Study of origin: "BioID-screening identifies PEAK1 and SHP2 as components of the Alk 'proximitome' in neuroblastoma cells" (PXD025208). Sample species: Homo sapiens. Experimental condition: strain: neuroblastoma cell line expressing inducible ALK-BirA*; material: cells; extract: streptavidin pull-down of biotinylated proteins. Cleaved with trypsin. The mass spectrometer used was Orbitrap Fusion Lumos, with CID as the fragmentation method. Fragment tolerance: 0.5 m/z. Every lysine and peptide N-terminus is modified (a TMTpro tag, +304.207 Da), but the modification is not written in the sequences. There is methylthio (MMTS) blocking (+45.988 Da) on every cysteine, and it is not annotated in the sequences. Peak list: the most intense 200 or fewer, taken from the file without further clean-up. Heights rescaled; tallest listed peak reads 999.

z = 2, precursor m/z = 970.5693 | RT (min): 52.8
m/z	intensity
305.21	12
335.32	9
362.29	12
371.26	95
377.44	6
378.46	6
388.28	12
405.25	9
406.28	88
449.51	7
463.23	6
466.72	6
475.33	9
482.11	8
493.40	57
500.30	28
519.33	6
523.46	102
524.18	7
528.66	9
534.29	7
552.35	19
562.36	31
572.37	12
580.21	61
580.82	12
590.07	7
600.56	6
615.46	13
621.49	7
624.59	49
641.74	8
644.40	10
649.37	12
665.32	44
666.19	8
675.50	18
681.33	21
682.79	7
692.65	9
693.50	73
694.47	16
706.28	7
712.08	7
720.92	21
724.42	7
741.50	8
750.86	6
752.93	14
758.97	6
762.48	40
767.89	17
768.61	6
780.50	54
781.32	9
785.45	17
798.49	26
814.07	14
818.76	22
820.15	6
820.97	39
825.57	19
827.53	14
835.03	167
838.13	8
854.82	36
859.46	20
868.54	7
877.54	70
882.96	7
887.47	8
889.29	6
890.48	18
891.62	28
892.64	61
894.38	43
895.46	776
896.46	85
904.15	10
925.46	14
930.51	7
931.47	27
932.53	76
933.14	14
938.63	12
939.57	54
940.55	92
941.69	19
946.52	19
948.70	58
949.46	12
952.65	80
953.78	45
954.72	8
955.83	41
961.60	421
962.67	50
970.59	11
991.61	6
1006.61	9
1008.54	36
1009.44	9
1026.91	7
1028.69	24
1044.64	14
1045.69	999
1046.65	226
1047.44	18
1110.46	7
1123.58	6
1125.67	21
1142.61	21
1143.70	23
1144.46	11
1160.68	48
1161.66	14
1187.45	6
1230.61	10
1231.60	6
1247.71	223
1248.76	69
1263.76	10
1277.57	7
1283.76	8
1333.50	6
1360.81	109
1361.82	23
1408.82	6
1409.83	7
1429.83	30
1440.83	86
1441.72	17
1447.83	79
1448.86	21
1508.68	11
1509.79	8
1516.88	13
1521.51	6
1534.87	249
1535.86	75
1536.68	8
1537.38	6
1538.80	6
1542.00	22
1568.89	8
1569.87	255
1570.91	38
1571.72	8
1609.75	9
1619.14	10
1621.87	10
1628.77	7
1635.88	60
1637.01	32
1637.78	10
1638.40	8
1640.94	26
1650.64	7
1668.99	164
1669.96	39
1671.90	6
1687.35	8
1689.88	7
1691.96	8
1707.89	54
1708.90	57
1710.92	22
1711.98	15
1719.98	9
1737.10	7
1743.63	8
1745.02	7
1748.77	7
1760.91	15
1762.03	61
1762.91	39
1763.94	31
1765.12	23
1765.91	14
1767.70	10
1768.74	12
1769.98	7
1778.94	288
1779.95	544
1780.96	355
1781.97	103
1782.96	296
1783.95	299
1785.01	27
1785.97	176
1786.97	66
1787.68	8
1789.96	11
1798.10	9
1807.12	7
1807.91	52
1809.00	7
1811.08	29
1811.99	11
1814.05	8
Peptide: TSSISDLKEVPR - secure, 99%
PTMs: only the fixed ones
Elemental formula: C72[13C]14H148N18[15N]4O27
Explained intensity: 53%
Bond coverage: 10 of 11
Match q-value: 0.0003
Protein match: ALK tyrosine kinase receptor (ALK, Q9UM73)
Species: Homo sapiens
Observed mass: 1939.124 Da
Stretches of unproven order: P11-R12
Ion assignments: 371.26 [y3], 406.28 [b1], 493.40 [b2], 500.30 [y4], 523.46 [y6++], 562.36 [b3-H2O], 580.21 [b3], 665.32 [a4], 693.50 [b4], 694.47 [b4 isotope], 762.48 [b5-H2O], 780.50 [b5], 781.32 [b5 isotope], 835.03 [b10++], 877.54 [b6-H2O], 895.46 [b6], 896.46 [b6 isotope], 932.53 [y5], 961.60 [precursor-H2O++], 1008.54 [b7], 1009.44 [b7 isotope], 1028.69 [y6-NH3], 1045.69 [y6], 1046.65 [y6 isotope], 1142.61 [y7-H2O], 1143.70 [y7-NH3], 1160.68 [y7], 1161.66 [y7 isotope], 1247.71 [y8], 1248.76 [y8 isotope], 1360.81 [y9], 1361.82 [y9 isotope], 1429.83 [y10-H2O], 1440.83 [b8], 1441.72 [b8 isotope], 1447.83 [y10], 1448.86 [y10 isotope], 1534.87 [y11], 1535.86 [y11 isotope], 1569.87 [b9], 1570.91 [b9 isotope], 1640.94 [a10], 1668.99 [b10], 1669.96 [b10 isotope]